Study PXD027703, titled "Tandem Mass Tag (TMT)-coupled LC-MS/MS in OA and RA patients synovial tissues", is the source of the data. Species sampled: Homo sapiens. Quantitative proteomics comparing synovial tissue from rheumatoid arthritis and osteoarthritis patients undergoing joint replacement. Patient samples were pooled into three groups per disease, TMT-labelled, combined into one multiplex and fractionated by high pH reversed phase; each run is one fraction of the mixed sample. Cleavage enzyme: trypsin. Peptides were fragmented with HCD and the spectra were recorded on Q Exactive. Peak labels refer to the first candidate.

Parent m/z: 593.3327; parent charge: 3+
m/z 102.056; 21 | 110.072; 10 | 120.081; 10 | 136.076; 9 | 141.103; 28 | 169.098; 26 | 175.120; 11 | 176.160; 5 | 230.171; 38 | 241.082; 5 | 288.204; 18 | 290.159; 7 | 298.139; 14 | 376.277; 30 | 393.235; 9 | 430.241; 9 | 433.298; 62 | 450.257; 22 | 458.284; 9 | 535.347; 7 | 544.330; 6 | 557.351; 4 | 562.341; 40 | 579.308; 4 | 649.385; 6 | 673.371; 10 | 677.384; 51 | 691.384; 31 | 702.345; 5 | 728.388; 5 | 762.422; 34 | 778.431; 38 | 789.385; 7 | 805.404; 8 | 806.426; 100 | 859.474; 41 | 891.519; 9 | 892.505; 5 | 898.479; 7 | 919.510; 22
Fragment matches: {"y1": 376.277, "y2": 433.298, "y3": 562.341, "y4": 691.384, "y5": 762.422, "y6": 859.474, "y6++": 430.241, "b1": 393.235, "b2": 450.257, "b4": 677.384, "b5": 806.426, "b6": 919.510, "y3-H2O": 544.330, "y4-H2O": 673.371, "a3": 535.347, "a4": 649.385, "a5": 778.431, "a6": 891.519, "internal PA-CO": 141.103, "internal PA": 169.098, "internal PAE": 298.139, "imm E": 102.056, "imm Y": 136.076, "whole tag": 230.171}
Sequence: [TMT6plex]-YGLNELPAEEGK[TMT6plex]
Probability: 99%
Runners-up: n/a
Modified residues: a TMT 6/10/11-plex tag on the N-terminus and a TMT 6/10/11-plex tag on K12
Chemical formula: C74[13C]8H130N16[15N]2O25
Precursor error: +5.6 ppm
Intensity explained: 85%
Bond coverage: 10 of 11
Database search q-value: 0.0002
Protein: Sarcoplasmic/endoplasmic reticulum calcium ATPase 1 (ATP2A1, O14983)
Position in protein: 36-47
Neutral mass: 1776.976 Da